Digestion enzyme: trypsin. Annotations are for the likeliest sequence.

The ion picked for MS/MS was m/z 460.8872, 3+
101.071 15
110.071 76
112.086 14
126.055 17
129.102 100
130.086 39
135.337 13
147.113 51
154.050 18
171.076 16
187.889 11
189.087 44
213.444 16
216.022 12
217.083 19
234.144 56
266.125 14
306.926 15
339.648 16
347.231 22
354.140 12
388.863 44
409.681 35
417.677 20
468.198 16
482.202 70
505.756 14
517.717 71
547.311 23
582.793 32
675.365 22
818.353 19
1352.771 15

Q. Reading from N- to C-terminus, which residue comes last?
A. K, lysine.

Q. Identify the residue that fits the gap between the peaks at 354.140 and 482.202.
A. Gap 128.062: glutamine (Q), residue mass 128.059.

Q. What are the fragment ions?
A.
* 101.071 = Imm-Q
* 110.071 = Imm-H
* 129.102 = y_1-H2O
* 130.086 = y_1-NH3
* 147.113 = y_1
* 189.087 = a_2
* 217.083 = b_2
* 234.144 = y_2
* 266.125 = internal-HQ
* 347.231 = y_3
* 354.140 = b_3
* 388.863 = y_10+++
* 417.677 = b_7++
* 482.202 = b_4
* 505.756 = y_9-NH3++
* 517.717 = b_9++
* 547.311 = y_5
* 582.793 = y_10++
* 675.365 = y_6

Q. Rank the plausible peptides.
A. SEHQSHQEAISK
ID confidence: high
Competing matches: -